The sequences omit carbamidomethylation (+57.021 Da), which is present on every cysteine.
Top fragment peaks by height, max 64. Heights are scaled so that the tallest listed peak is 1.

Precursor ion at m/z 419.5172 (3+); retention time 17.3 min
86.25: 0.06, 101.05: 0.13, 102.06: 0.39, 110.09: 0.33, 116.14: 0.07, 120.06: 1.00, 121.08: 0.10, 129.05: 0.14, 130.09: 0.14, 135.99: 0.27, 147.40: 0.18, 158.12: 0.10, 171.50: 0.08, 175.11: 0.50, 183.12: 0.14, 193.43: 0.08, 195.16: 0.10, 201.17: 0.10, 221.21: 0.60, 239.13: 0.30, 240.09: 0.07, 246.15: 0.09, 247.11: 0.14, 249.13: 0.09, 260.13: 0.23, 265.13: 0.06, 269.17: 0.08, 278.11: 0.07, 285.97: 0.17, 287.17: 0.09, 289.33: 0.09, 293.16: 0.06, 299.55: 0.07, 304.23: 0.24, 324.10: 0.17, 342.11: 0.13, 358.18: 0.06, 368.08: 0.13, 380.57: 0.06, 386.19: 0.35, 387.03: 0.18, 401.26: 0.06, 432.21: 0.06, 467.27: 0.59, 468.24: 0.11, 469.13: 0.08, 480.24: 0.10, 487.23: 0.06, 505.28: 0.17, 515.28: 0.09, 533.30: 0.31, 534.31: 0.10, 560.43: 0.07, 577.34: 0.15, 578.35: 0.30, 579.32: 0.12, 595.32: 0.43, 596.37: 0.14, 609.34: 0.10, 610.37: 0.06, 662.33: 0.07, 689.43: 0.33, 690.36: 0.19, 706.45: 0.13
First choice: HTM[Oxidation]FEQYER
ID confidence: 0.99
PTMs: oxidation on M3; Matched intensity: 46%; Bond coverage: 8 of 8; Protein's organism: Toxoplasma gondii; Measured neutral mass: 1255.530 Da
Annotated peaks: 175.11 -> y(1) | 304.23 -> y(2) | 467.27 -> y(3) | 595.32 -> y(4) | 560.43 -> y(8)^2+ | 239.13 -> b(2) | 386.19 -> b(3) | 533.30 -> b(4) | 662.33 -> b(5) | 158.12 -> y(1)-NH3 | 577.34 -> y(4)-H2O | 515.28 -> b(4)-H2O | 358.18 -> a(3) | 110.09 -> H immonium | 120.06 -> F immonium | 135.99 -> Y immonium | 468.24 -> y(3) 13C | 534.31 -> b(4) 13C | 596.37 -> y(4) 13C

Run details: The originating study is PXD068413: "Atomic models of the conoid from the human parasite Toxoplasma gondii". The origin of the sample is Toxoplasma gondii. Cleaved with trypsin. What were the spectra measured on? Orbitrap Eclipse. The fragment scans are low resolution (about ±0.5 m/z).